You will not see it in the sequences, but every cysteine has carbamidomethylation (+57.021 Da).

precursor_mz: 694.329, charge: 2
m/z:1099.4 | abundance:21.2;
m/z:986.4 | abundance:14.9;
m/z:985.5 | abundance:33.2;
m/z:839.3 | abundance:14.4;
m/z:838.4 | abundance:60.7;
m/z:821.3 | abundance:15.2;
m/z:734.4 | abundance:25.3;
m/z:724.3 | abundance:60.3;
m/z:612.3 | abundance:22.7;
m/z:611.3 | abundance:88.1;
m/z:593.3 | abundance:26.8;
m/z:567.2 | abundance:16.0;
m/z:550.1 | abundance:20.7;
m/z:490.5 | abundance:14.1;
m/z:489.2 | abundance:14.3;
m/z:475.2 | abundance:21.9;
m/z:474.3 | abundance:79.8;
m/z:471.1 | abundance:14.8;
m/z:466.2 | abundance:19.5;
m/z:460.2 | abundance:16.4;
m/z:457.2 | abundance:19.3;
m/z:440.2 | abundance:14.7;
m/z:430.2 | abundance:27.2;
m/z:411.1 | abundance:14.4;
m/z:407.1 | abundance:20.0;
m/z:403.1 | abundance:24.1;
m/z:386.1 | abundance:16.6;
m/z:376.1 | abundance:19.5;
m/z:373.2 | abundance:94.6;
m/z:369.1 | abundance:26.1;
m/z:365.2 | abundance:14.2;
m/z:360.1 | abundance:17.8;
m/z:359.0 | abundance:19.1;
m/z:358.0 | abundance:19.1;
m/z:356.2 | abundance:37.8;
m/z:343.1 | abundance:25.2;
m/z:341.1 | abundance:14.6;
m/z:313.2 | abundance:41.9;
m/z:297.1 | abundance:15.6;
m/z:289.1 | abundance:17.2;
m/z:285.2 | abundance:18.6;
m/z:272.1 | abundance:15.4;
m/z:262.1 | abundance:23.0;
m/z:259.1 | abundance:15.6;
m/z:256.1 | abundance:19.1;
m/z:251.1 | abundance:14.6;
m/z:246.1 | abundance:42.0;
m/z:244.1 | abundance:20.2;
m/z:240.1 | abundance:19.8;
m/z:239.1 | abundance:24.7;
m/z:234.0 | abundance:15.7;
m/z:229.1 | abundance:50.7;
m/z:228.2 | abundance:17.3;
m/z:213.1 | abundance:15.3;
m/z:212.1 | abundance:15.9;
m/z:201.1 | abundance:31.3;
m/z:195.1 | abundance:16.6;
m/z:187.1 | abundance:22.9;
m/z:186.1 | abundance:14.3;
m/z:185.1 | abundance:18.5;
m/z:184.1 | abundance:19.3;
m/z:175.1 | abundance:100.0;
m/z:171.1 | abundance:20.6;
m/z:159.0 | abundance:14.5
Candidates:
- [Carbamyl]-MNNFNLHTPTR | 60%
Neutral mass: 1386.643 Da
Identified fragments: {"175.1": "y1 or b1", "259.1": "y2-NH3", "272.1": "b2-NH3", "289.1": "b2", "356.2": "y3-NH3", "373.2": "y3", "386.1": "b3-NH3", "403.1": "b3", "457.2": "y4-NH3", "474.3": "y4", "475.2": "y4 isotope", "550.1": "b4", "593.3": "y5-H2O", "611.3": "y5", "612.3": "y5 isotope", "724.3": "y6", "838.4": "y7", "839.3": "y7 isotope", "985.5": "y8", "986.4": "y8 isotope", "1099.4": "y9"}

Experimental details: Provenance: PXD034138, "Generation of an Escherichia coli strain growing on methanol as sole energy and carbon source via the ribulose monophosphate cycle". Material from Escherichia coli was analysed. Digestion protease: trypsin. Instrument = Orbitrap Fusion Lumos. Fragment tolerance: 0.5 m/z.